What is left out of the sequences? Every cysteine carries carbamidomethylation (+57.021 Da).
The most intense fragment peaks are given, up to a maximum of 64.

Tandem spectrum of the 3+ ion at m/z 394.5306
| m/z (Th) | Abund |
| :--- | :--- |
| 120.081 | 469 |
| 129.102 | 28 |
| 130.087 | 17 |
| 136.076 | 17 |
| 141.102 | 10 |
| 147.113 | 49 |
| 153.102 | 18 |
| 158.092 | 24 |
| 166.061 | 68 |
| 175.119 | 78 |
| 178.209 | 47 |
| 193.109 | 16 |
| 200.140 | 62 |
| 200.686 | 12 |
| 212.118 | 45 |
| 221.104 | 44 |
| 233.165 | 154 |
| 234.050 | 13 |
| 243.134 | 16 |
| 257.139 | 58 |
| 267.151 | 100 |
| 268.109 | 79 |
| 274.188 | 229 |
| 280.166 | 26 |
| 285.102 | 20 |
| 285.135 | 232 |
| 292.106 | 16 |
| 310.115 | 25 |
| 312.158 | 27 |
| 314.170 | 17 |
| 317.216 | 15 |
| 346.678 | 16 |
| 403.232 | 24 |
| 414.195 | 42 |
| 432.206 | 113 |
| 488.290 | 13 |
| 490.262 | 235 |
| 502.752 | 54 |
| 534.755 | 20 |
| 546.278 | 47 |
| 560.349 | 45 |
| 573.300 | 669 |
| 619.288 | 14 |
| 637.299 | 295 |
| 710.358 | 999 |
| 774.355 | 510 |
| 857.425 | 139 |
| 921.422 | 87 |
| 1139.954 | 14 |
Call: LFFHM(ox)SEVR, 99%
Formula: C54H80N14O14S | Theoretical neutral mass: 1180.5699 Da | Precursor mass error: +0.0 ppm | Bonds covered: 8 of 8 | Order taken from the database: none
Ions assigned: 710.36: y6-CH4SO | 573.30: y5-CH4SO | 774.36: y6 | 120.08: F immonium | 637.30: y5 | 490.26: y4 | 274.19: y2 | 233.17: a2 | 857.43: y7-CH4SO | 432.21: FFH internal | 921.42: y7 | 175.12: y1 | 502.75: y8-CH4SO^2+ | 403.23: y3 | 158.09: y1-NH3 | 534.76: y8^2+ | 619.29: y5-H2O

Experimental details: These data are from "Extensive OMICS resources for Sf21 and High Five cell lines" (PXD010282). Organisms in this study: Spodoptera frugiperda and Trichoplusia ni. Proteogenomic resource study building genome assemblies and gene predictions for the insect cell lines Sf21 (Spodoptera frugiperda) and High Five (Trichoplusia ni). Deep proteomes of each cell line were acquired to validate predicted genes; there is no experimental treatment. Conditions of this sample: strain: High Five; material: cells; extract: tryptic peptides, high pH reversed-phase prefractionated; method: MaxQuant Andromeda peak list, HCD FTMS. The protein sample was treated with trypsin for digestion. Fragment peaks have been charge-reduced to 1+ wherever their charge could be determined.